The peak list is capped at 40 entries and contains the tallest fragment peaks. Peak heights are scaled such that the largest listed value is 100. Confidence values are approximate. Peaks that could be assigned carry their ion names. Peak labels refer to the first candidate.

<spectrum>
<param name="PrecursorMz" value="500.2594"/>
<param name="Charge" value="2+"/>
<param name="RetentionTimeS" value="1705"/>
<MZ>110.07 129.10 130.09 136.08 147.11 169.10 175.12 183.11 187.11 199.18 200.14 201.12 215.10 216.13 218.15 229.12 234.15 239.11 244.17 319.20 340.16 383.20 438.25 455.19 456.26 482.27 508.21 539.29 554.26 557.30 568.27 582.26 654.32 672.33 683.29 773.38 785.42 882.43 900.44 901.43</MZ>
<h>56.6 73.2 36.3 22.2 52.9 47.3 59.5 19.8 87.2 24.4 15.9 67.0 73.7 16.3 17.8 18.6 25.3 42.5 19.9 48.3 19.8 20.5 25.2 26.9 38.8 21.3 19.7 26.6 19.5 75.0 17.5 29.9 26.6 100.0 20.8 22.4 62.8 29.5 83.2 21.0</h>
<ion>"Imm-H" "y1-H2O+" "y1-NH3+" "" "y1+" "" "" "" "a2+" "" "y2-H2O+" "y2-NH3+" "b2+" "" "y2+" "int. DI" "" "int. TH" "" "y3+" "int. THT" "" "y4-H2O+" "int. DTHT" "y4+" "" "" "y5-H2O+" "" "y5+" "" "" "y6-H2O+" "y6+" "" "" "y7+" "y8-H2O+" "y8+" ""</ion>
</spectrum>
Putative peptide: VDIDTHTAK
Assignment confidence: 0.99
Calculated monoisotopic mass: 998.5033 Da | Cleavages seen: 8 of 8 | Protein: Carbonic anhydrase 2 (CA2, P00918) | Species: Homo sapiens | Order not shown by the fragments: none

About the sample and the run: The sample under study is from Homo sapiens. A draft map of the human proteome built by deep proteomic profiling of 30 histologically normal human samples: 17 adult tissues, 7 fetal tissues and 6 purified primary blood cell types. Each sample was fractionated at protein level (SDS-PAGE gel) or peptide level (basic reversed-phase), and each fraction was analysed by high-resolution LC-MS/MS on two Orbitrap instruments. Recorded for this sample: clinical group: histologically normal; time: adult; material: retina; extract: SDS-PAGE gel protein fractionation; method: gel fractionation, LTQ Orbitrap Elite; fraction: 18. The method of fragmentation was HCD.